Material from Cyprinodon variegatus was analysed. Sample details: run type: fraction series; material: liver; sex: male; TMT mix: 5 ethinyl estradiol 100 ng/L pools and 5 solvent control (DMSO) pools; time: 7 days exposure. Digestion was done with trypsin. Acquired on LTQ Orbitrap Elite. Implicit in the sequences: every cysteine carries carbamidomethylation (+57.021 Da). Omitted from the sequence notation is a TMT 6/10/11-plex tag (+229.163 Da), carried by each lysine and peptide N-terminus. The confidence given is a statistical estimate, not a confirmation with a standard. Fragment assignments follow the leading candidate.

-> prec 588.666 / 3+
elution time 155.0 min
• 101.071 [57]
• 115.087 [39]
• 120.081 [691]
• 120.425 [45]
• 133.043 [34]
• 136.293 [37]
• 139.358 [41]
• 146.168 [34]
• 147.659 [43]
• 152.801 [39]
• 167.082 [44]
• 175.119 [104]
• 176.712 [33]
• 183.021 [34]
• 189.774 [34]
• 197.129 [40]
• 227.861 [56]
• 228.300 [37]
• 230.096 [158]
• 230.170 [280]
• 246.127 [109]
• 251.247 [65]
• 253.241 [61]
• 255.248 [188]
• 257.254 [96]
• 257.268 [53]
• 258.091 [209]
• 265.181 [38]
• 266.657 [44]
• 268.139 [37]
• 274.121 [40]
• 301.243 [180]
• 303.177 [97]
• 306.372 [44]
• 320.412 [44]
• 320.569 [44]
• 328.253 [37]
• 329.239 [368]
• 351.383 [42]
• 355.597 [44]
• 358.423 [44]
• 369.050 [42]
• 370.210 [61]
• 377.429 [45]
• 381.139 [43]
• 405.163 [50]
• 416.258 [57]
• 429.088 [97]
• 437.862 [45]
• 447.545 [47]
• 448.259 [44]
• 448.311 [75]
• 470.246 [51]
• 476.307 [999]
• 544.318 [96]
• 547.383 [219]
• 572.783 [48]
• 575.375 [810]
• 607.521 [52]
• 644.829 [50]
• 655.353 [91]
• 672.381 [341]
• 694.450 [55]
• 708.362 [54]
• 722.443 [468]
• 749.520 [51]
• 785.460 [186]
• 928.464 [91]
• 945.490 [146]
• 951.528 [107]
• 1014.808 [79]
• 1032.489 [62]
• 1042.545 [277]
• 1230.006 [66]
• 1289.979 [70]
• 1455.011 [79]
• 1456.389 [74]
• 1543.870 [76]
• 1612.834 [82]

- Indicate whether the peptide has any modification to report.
  None.

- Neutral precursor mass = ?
  A neutral mass of 1762.976 Da follows from (m/z − 1.00728) × 3.

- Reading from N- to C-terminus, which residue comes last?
  R = arginine.

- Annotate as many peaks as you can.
  175.119 [y1 +R], 303.177 [y2 +Q], 416.258 [y3 +I], 544.318 [y4 +Q], 672.381 [y5 +Q], 785.460 [y6 +I], 945.490 [y7 +C], 1042.545 [y8 +P], 329.239 [b1 +V], 476.307 [b2 +F], 575.375 [b3 +V], 722.443 [b4 +F], 655.353 [y5-NH3], 928.464 [y7-NH3], 301.243 [a1], 448.311 [a2], 547.383 [a3], 694.450 [a4], 230.096 [int PC-CO], 246.127 [int CI-CO], 258.091 [int PC], 274.121 [int CI], 370.210 [int IQQ], 101.071 [imm Q], 120.081 [imm F], 133.043 [imm C(cam)], 230.170 [intact tag]

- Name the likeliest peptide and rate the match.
  VFVFPCIQQIQR
Chance of being right: 99%
Competing matches: none

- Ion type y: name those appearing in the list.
  y1, y2, y3, y4, y5, y6, y7 and y8.

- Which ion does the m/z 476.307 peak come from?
  For m/z 476.307, the assignment is b2: the first 2 residues (VF), charge 1+.